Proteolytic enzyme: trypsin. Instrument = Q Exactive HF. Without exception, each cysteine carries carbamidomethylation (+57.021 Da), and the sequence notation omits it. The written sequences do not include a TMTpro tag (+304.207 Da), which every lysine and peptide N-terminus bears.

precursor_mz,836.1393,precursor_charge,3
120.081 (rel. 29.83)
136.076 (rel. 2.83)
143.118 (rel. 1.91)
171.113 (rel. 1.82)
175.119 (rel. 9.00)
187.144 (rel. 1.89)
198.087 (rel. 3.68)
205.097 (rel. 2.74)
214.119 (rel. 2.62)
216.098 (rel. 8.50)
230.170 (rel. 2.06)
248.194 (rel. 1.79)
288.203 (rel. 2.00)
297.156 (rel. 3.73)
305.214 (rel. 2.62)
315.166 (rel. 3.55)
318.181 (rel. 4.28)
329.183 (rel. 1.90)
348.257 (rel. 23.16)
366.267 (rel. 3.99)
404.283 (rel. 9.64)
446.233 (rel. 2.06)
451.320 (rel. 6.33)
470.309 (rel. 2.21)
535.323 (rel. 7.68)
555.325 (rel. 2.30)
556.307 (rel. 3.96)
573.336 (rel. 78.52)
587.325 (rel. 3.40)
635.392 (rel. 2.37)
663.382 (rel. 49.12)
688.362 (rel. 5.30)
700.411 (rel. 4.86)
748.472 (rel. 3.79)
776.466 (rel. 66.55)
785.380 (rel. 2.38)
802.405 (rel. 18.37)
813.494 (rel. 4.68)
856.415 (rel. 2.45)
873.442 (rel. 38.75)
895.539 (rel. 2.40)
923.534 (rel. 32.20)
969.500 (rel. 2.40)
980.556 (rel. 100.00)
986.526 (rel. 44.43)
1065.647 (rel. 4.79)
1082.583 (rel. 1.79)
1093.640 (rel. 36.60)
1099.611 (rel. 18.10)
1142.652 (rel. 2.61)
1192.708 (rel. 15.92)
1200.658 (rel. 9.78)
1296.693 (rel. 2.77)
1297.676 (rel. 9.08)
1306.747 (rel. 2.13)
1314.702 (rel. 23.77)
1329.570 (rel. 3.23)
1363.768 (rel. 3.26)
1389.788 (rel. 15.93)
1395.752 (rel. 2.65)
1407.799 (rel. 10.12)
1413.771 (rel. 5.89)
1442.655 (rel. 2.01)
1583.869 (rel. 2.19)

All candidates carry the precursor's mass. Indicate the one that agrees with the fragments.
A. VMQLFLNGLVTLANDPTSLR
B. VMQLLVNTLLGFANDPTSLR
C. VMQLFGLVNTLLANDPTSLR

C (VMQLFGLVNTLLANDPTSLR). In terms of matched b and y ions, the counts are 13 for A, 10 for B and 22 for C.

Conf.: 0.99
Identified fragments: y1+ at 175.119 | y2+ at 288.203 | y5+ at 573.336 | y6+ at 688.362 | y7+ at 802.405 | y8+ at 873.442 | y9+ at 986.526 | y10+ at 1099.611 | y11+ at 1200.658 | y12+ at 1314.702 | y13+ at 1413.771 | y15+ at 1583.869 | b1+ at 404.283 | b2+ at 535.323 | b3+ at 663.382 | b4+ at 776.466 | b5+ at 923.534 | b6+ at 980.556 | b7+ at 1093.640 | b8+ at 1192.708 | b9+ at 1306.747 | b10+ at 1407.799 | y5-H2O+ at 555.325 | y5-NH3+ at 556.307 | y7-NH3+ at 785.380 | y8-NH3+ at 856.415 | y9-NH3+ at 969.500 | y10-NH3+ at 1082.583 | y12-H2O+ at 1296.693 | y12-NH3+ at 1297.676 | y13-H2O+ at 1395.752 | b10-H2O+ at 1389.788 | a3+ at 635.392 | a4+ at 748.472 | a5+ at 895.539 | a7+ at 1065.647 | int(GL-CO) at 143.118 | int(GL) at 171.113 | int(NT-H2O) at 198.087 | int(FG) at 205.097 | int(VN) at 214.119 | int(NT) at 216.098 | int(VNT-H2O) at 297.156 | int(VNT) at 315.166 | int(LFG) at 318.181 | int(NTL) at 329.183 | immonium F at 120.081 | intact tag at 305.214